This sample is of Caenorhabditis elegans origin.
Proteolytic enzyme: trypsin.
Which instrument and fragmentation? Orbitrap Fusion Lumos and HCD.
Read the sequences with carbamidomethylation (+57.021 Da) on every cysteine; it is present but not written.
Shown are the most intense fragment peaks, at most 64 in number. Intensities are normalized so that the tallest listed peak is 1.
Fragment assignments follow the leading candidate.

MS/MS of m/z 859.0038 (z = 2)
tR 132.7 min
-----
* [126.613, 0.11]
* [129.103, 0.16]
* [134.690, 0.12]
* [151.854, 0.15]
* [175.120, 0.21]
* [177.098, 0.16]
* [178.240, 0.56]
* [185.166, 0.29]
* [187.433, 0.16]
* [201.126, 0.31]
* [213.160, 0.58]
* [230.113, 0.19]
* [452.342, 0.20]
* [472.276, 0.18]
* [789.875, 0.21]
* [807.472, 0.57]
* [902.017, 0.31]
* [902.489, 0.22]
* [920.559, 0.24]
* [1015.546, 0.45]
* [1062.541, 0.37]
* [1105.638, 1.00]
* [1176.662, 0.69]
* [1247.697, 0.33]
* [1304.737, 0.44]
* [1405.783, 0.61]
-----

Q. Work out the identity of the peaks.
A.
mz,ion
175.120,y1
185.166,a2
201.126,VT internal
213.160,b2
230.113,TGA internal
807.472,y7
920.559,y8
1105.638,y10
1304.737,y13
1405.783,y14

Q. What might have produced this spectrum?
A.
* VLVTGAAGQIGYSIVIR | 0.99

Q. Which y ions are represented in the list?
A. y1, y7, y8, y10, y13 and y14.

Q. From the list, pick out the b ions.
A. b2.